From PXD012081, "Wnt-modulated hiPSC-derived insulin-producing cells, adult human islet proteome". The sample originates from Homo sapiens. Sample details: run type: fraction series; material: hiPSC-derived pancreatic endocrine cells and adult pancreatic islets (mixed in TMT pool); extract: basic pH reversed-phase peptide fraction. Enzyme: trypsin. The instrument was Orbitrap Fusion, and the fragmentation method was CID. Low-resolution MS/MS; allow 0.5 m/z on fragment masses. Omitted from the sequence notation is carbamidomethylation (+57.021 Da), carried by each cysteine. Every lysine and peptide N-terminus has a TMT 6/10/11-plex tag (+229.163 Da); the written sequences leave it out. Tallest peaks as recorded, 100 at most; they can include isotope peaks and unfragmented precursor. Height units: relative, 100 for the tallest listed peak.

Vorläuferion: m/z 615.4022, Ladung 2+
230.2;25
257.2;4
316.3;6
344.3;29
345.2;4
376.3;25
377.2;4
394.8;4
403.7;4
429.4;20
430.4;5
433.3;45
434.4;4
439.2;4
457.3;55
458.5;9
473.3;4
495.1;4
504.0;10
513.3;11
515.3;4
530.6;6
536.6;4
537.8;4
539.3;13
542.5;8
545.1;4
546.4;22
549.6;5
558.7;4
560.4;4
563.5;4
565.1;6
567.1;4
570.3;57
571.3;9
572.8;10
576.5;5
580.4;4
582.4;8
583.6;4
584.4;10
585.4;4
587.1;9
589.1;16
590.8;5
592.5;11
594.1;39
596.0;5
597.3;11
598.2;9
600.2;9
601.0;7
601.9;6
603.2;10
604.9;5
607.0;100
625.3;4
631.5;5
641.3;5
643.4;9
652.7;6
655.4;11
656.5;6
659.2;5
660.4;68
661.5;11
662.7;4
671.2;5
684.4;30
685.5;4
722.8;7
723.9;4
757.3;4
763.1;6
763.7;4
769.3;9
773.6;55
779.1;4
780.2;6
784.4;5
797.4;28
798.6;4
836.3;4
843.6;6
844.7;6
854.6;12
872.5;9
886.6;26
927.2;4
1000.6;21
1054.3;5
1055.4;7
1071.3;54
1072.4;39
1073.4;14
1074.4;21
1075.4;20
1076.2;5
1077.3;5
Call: NLINLGK, probability 99%
PTMs: only the fixed ones | Chemical formula: C50[13C]8H102N12[15N]2O14 | Error: -0.9 ppm | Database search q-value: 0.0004 | Species: Homo sapiens | Measured neutral mass: 1228.790 Da
Assignments:
m/z 316.3: a1
m/z 344.3: b1
m/z 376.3: y1
m/z 377.2: y1 M+1
m/z 429.4: a2
m/z 433.3: y2
m/z 434.4: y2 M+1
m/z 457.3: b2
m/z 458.5: b2 M+1
m/z 542.5: a3
m/z 546.4: y3
m/z 570.3: b3
m/z 571.3: b3 M+1
m/z 643.4: y4-NH3
m/z 660.4: y4
m/z 661.5: y4 M+1
m/z 684.4: b4
m/z 685.5: b4 M+1
m/z 773.6: y5
m/z 797.4: b5
m/z 798.6: b5 M+1
m/z 854.6: b6
m/z 886.6: y6